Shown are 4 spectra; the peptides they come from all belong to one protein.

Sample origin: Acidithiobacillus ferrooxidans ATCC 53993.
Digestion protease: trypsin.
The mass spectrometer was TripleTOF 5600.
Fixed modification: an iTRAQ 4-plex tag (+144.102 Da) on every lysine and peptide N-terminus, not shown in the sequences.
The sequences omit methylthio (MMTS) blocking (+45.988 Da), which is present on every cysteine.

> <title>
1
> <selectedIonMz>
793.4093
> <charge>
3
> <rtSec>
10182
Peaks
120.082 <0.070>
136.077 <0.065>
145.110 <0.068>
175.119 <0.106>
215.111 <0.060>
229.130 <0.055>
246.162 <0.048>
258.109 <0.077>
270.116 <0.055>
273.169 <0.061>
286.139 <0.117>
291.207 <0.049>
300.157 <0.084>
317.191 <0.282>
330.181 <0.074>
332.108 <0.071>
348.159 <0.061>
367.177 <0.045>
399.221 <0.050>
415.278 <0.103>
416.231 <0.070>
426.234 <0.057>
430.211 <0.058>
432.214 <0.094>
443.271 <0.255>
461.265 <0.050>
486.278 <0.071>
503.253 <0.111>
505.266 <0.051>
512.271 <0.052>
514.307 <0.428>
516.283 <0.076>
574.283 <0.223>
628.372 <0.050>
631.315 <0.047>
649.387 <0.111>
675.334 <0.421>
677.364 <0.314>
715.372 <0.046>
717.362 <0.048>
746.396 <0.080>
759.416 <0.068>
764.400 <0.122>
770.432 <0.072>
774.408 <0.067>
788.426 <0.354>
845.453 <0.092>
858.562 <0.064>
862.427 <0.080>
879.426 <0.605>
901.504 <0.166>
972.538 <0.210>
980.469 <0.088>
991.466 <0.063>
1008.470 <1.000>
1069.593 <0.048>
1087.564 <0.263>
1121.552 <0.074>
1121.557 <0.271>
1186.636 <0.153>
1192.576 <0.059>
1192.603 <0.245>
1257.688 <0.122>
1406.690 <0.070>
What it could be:
1) QGLAYSDEIAVDALLTAADAAR (confidence 0.99)
Explained peaks:
136.077 Imm-Y
145.110 whole tag
175.119 y1
229.130 y2-NH3
273.169 b1
286.139 int AVD
317.191 y3
330.181 b2
332.108 int SDE
399.221 int IAVD
415.278 a3
432.214 y4
443.271 b3
503.253 y5
514.307 b4
574.283 y6
675.334 y7
677.364 b5
746.396 b6-H2O
764.400 b6
788.426 y8
879.426 b7
901.504 y9
972.538 y10
980.469 a8
991.466 b8-NH3
1008.470 b8
1087.564 y11
1121.557 b9
1186.636 y12
1192.603 b10
1257.688 y13
1406.690 b12

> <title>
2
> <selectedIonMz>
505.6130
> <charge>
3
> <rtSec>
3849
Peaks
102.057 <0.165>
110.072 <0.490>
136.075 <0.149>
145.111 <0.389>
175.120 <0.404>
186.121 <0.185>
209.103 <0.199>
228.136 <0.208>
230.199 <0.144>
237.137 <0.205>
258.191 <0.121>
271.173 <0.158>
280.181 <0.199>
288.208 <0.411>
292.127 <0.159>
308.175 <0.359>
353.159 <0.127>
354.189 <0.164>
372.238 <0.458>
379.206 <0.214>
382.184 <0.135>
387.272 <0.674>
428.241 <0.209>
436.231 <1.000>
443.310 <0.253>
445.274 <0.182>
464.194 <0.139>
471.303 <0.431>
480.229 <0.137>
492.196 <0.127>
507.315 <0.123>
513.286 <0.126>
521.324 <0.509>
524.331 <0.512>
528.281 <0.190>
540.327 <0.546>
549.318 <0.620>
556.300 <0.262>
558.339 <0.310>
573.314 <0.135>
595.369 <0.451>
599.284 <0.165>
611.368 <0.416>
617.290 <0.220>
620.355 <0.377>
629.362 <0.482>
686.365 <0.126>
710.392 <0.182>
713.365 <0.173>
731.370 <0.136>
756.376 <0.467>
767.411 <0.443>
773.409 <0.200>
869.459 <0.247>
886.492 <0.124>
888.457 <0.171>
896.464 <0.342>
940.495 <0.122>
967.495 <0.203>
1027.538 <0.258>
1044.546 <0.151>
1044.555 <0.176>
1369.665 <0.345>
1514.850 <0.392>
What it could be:
1) LNVSAIAEQGGRR (confidence 0.99)
Explained peaks:
102.057 Imm-E
145.111 whole tag
175.120 y1
230.199 a1
258.191 b1
372.238 b2
428.241 y4-NH3
443.310 a3
471.303 b3
540.327 b4-H2O
556.300 y5-NH3
558.339 b4
573.314 y5
611.368 b5-H2O
629.362 b5
756.376 y7-NH3
773.409 y7
869.459 y8-NH3
886.492 y8
940.495 y9-NH3
1027.538 y10-NH3
1044.555 y10
1514.850 parent

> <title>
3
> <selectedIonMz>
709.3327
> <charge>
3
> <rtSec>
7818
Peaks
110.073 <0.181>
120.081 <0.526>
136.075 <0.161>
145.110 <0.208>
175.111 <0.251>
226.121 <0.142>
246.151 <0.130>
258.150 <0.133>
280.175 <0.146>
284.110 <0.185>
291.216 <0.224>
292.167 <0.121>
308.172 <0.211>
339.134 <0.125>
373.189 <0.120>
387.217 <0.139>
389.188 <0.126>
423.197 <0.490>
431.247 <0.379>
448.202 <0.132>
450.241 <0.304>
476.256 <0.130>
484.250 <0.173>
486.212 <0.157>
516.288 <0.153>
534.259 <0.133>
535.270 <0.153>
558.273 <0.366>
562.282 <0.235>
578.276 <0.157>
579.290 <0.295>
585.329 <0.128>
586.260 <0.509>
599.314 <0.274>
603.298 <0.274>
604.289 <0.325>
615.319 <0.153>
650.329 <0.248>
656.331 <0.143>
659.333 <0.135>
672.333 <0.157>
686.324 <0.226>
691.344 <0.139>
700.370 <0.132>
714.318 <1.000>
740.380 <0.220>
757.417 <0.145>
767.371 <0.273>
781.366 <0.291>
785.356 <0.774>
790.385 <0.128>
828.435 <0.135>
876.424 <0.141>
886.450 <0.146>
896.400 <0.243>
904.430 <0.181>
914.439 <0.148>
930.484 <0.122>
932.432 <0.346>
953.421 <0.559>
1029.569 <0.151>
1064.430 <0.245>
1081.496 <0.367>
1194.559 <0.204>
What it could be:
1) YDYQAFLQGDMAEGFAR (confidence 0.99)
Explained peaks:
120.081 Imm-F
136.075 Imm-Y
145.110 whole tag
280.175 a1
308.172 b1
423.197 b2
450.241 y4
558.273 a3
579.290 y5
586.260 b3
650.329 y6
686.324 a4
714.318 b4
781.366 y7
785.356 b5
896.400 y8
904.430 a6
932.432 b6
953.421 y9
1064.430 y10-NH3
1194.559 y11

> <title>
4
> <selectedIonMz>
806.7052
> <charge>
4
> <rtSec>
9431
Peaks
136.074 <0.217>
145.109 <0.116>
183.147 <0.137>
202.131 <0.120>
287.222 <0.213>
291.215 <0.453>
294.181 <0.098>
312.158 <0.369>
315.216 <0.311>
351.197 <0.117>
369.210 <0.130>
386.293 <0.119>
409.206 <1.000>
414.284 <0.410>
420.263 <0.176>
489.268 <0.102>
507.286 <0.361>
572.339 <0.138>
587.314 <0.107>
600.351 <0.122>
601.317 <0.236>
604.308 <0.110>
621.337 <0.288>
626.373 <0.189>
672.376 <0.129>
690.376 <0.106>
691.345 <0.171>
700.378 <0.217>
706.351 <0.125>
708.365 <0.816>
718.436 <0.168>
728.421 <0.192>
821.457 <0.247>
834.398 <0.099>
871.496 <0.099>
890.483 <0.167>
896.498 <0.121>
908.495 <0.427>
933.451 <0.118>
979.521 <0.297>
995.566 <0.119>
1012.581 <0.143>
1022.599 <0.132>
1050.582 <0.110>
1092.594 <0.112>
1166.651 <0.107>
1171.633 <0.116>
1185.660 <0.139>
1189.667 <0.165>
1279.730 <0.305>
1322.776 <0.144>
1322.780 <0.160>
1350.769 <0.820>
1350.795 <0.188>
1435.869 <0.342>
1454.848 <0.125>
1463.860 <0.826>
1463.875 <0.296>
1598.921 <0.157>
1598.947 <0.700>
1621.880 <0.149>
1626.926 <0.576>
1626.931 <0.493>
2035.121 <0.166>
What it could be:
1) GLVWQQRPGLALYPPVDPLASISNSEK (confidence 0.99)
Explained peaks:
136.074 Imm-Y
145.109 whole tag
202.131 b1
287.222 a2
291.215 y1
294.181 int PPV
312.158 int PVD
315.216 b2
386.293 a3
409.206 int PPVD
414.284 b3
420.263 y2
507.286 y3
600.351 b4
604.308 y4-NH3
621.337 y4
691.345 y5-NH3
708.365 y5
728.421 b5
821.457 y6
890.483 y7-H2O
908.495 y7
979.521 y8
995.566 b7-NH3
1012.581 b7
1092.594 y9
1166.651 b9
1171.633 y10-H2O
1189.667 y10
1279.730 b10
1322.780 a11
1350.769 b11
1435.869 a12
1463.860 b12
1598.921 a13
1626.926 b13
2035.121 b17

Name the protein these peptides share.
Metalloprotease TldD (DN052_09525, A0A2W1KG02).

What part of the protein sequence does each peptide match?
QGLAYSDEIAVDALLTAADAAR (79-100), GLVWQQRPGLALYPPVDPLASISNSEK (111-137), LNVSAIAEQGGRR (188-200), YDYQAFLQGDMAEGFAR (211-227).

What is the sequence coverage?
16% coverage, from 79 of 481 residues.